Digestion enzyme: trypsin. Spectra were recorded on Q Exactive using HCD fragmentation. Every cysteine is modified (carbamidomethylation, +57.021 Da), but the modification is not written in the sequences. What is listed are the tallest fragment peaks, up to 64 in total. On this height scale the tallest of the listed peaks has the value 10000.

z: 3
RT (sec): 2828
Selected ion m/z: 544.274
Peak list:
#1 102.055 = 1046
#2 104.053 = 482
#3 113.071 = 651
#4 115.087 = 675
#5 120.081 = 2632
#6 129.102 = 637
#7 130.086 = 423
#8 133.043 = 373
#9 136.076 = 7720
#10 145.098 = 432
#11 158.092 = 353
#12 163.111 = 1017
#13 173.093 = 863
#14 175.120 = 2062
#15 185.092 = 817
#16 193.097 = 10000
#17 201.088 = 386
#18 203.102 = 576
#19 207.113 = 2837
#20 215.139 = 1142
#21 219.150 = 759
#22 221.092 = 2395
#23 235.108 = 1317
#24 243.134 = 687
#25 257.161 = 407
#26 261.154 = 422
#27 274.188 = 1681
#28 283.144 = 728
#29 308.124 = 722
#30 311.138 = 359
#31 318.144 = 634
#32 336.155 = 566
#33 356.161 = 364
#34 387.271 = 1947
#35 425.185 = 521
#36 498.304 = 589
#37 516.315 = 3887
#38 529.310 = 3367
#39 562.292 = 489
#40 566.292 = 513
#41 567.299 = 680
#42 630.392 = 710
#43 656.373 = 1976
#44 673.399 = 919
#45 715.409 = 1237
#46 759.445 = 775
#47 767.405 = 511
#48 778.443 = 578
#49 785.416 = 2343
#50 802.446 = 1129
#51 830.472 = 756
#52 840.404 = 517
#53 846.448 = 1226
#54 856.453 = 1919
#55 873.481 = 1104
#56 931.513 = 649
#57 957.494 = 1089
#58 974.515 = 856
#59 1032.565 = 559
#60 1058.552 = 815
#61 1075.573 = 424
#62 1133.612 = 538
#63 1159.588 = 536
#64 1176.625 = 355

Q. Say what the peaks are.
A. y1 175.120, y2 274.188, y3 387.271, y4 516.315, y5 673.399, y6 802.446, y7 873.481, y9 1075.573, y10 1176.625, b2 221.092, b3 308.124, y1-NH3 158.092, y2-NH3 257.161, y4-H2O 498.304, y5-NH3 656.373, y6-NH3 785.416, y7-NH3 856.453, y8-NH3 957.494, y9-NH3 1058.552, y10-NH3 1159.588, a2 193.097, int TA-CO 145.098, int TA 173.093, int TT-H2O 185.092, int AE 201.088, int TT 203.102, int SF-CO 207.113, int EI-CO 215.139, int SF 235.108, int EI 243.134, int SFT-H2O 318.144, int SFT 336.155, imm E 102.055, imm F 120.081, imm Y 136.076

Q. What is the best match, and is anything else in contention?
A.
#1 GYSFTTTAER[+0.9840]EIVR	highly likely

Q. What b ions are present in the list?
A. b2 and b3.

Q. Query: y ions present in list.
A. y1, y2, y3, y4, y5, y6, y7, y9 and y10.

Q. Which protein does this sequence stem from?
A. Actin, cytoplasmic 2 (ACTG1, P63261), residues 197 to 210 (other genes whose proteins hold it: 1).

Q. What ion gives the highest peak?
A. What appears at m/z 193.097 is a2, namely the first 2 residues (GY), charge 1+, minus CO.